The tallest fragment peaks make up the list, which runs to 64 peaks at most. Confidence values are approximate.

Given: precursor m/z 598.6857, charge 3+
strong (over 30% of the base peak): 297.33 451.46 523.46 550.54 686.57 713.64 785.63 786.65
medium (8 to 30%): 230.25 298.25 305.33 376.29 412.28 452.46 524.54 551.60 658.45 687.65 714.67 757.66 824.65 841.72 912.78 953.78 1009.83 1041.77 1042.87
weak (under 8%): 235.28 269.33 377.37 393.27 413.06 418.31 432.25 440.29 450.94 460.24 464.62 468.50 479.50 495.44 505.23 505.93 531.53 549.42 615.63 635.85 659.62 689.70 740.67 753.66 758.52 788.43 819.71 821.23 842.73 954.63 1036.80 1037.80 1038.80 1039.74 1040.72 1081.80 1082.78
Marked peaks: 376.29 b1, 377.37 b1 M+1, 451.46 y1, 452.46 y1 M+1, 495.44 a2, 523.46 b2, 524.54 b2 M+1, 550.54 y2, 551.60 y2 M+1, 686.57 b3, 687.65 b3 M+1, 713.64 y3, 714.67 y3 M+1, 757.66 a4, 785.63 b4, 786.65 b4 M+1, 824.65 y4-NH3, 841.72 y4, 842.73 y4 M+1, 912.78 y5, 953.78 b6, 954.63 b6 M+1, 1009.83 y6, 1081.80 b7
Call: (+304.21)-AFYVPAQYVK(+304.21)
Assignment confidence: confident, 99%
Modified residues: a TMTpro tag on the N-terminus and a TMTpro tag on K10
Elemental formula: C75[13C]14H134N14[15N]4O20
Mass error: -1.1 ppm
Explained intensity: 69%
Cleavages seen: 9 of 9
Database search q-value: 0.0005
Protein: Rho GTPase-activating protein 12 (Arhgap12, Q8C0D4)
Residues: 59-68
Taxon: Mus musculus
Neutral mass: 1793.035 Da

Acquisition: The specimen is from Mus musculus. Recorded for this sample: material: cerebellum; tmt mix: wild type and Fmr1 knockout. Protease used: trypsin. Data were collected with HCD fragmentation on Orbitrap Eclipse. MS2 resolution: low (0.5 m/z tolerance).